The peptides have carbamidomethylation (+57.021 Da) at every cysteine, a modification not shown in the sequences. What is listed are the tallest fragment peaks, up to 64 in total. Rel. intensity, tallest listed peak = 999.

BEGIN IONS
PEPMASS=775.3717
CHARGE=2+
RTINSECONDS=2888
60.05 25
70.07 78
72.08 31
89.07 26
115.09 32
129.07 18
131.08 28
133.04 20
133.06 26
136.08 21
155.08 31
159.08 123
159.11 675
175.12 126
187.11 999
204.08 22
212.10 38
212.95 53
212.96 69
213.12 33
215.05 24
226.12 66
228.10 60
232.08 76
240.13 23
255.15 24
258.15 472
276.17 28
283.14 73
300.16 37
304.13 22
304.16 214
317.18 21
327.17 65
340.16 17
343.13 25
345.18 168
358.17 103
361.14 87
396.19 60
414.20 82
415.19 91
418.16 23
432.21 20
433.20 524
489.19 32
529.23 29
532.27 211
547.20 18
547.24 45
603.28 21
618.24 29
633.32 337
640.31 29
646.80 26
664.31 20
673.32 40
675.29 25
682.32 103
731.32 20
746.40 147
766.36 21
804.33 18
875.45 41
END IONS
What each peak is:
mz,ion
60.05,a1
72.08,imm(V)
131.08,int. AS-CO
159.08,int. AS
159.11,a2
175.12,y1
187.11,b2
240.13,b3-H2O
258.15,b3
304.16,y2
317.18,a4
327.17,b4-H2O
345.18,b4
361.14,int. ASSD
414.20,b5-H2O
415.19,y3-H2O
418.16,int. SSDQ
432.21,b5
433.20,y3
529.23,b6-H2O
532.27,y4
547.24,b6
603.28,y10 2+
633.32,y5
646.80,y11 2+
673.32,y12-H2O 2+
675.29,b7
682.32,y12 2+
746.40,y6
766.36,precursor-H2O 2+
804.33,b8
875.45,y7
Candidate: SVASSDQELTVEER - 99%
Modified residues: none; Precursor error: +1.4 ppm; Share of listed intensity explained: 80%; Backbone bonds with an ion: 12 of 13; Taxon: Cryptococcus neoformans; Precursor neutral mass: 1548.729 Da

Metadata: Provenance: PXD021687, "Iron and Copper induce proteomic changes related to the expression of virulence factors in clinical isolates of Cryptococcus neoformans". Sample species: Cryptococcus neoformans VNI. Sample conditions: strain: clinical isolate 2807 (VNI); material: cytoplasmic protein extract of yeast cells; medium: minimal medium. Protease: trypsin. Run on Q Exactive HF.